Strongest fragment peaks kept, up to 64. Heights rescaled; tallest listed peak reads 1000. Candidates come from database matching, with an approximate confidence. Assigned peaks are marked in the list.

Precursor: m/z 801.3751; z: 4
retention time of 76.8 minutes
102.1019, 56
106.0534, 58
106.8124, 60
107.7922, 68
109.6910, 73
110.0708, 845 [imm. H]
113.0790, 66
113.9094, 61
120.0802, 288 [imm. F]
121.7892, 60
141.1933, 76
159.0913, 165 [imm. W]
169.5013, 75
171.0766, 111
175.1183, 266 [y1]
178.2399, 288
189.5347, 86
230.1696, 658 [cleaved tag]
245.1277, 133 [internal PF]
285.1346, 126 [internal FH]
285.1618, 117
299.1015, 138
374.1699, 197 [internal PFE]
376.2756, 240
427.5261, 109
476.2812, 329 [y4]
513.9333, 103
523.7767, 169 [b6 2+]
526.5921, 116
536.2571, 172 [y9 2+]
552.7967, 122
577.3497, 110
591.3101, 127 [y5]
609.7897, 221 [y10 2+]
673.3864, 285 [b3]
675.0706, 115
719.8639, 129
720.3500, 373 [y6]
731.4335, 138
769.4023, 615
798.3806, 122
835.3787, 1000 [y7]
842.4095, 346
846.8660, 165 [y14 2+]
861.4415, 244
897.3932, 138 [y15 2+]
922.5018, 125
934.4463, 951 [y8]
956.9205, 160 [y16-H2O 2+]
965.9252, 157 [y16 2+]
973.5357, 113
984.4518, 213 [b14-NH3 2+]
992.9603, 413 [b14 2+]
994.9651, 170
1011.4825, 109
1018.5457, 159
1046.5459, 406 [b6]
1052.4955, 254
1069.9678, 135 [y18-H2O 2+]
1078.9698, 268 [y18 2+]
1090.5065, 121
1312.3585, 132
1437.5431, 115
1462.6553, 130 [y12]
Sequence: WEK[TMT6plex]PFEPEHTTEEDFHVDEDTTVR
Certainty: 0.99
Other contenders: none found
Molecular formula: C139[13C]4H205N34[15N]O49
Theoretical neutral mass: 3201.4730 Da
Intensity explained: 62%
Bond coverage: 14 of 23
Protein: Serpin domain-containing protein (SERPINA4, A0ABI7Y024)
Organism: Felis catus
Measured neutral mass: 3201.471 Da

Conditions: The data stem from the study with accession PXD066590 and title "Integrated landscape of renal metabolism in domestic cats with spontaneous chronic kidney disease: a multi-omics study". Species of origin: Felis catus. Sample conditions: material: kidney cortex. Enzymatic digestion was performed using trypsin. The experiment used Orbitrap Fusion Lumos as its mass spectrometer.